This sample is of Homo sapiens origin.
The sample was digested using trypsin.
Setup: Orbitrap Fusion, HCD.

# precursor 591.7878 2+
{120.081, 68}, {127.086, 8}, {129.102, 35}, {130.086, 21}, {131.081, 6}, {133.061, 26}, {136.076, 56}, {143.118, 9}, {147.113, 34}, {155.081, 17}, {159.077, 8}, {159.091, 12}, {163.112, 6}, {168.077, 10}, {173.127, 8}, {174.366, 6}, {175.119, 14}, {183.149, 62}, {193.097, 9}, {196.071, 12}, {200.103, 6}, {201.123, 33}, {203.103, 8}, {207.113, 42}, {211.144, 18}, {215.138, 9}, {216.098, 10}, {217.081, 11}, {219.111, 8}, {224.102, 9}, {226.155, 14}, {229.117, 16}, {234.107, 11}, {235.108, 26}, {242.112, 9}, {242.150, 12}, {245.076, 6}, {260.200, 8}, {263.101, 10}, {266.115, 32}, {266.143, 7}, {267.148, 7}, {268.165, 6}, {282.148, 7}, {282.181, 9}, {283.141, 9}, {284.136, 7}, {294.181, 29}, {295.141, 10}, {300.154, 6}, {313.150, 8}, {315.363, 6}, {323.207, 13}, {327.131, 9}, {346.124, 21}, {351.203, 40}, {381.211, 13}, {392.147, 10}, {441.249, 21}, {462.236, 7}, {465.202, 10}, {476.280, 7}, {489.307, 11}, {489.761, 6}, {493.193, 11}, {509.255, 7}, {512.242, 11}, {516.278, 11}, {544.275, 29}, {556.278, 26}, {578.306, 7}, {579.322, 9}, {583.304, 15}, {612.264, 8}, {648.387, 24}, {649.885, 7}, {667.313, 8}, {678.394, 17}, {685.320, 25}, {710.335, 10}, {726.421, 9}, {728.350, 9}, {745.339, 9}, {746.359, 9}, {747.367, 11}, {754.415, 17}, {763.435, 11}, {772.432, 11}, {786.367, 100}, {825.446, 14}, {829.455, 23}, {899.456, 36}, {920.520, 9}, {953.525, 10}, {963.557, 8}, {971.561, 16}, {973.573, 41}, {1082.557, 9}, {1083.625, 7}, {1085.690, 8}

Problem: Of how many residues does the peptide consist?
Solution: The peptide has 10 residues.

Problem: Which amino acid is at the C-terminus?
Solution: It is lysine (K).

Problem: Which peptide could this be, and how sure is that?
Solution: EGPITEDFFK
Match probability: 0.99
Other candidates: none found

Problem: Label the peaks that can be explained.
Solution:
| m/z | ion |
|---|---|
| 120.081 | F immonium |
| 129.102 | y1-H2O |
| 130.086 | y1-NH3 |
| 147.113 | y1 |
| 159.077 | a2 |
| 266.115 | b3-H2O |
| 268.165 | internal-GPI |
| 294.181 | y2 |
| 346.124 | internal-TED |
| 392.147 | internal-EDF |
| 441.249 | y3 |
| 493.193 | internal-TEDF |
| 556.278 | y4 |
| 667.313 | y5-H2O |
| 685.320 | y5 |
| 786.367 | y6 |
| 899.456 | y7 |

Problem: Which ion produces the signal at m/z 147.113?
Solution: Identity of m/z 147.113: y1 - the last residue (K), charge 1+.

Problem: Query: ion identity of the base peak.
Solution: m/z 786.367 corresponds to y6, i.e. the last 6 residues (TEDFFK), charge 1+.

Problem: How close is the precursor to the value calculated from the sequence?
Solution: +0.5 ppm, based on a calculated m/z of 591.7875.